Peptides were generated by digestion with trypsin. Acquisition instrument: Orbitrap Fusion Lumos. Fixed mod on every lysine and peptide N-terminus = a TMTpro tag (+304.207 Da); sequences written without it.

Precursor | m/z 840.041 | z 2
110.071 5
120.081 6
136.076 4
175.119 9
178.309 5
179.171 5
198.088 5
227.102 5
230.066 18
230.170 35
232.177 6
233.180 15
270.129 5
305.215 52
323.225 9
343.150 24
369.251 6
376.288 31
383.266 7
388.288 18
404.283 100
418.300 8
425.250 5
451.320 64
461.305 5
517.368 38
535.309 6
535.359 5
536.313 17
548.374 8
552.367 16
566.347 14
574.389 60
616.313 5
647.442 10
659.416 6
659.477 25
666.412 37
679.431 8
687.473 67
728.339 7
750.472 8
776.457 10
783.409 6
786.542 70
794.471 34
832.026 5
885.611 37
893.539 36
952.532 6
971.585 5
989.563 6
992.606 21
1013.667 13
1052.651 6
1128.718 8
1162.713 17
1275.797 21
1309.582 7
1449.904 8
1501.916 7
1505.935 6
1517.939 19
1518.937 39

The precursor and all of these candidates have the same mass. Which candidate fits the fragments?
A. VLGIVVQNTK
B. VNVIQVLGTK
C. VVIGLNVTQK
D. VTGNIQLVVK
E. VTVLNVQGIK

Choice A (VLGIVVQNTK). b and y ions matched to peaks: 15 for A, 4 for B, 5 for C, 3 for D and 3 for E.

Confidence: secure
Explained peaks:
305.215  whole tag
369.251  int(GIVV)
376.288  a(1)
383.266  int(LGIV)
404.283  b(1)
451.320  y(1)
517.368  b(2)
552.367  y(2)
574.389  b(3)
659.477  a(4)
666.412  y(3)
687.473  b(4)
776.457  y(4)-H2O
786.542  b(5)
794.471  y(4)
885.611  b(6)
893.539  y(5)
992.606  y(6)
1013.667  b(7)
1162.713  y(8)
1275.797  y(9)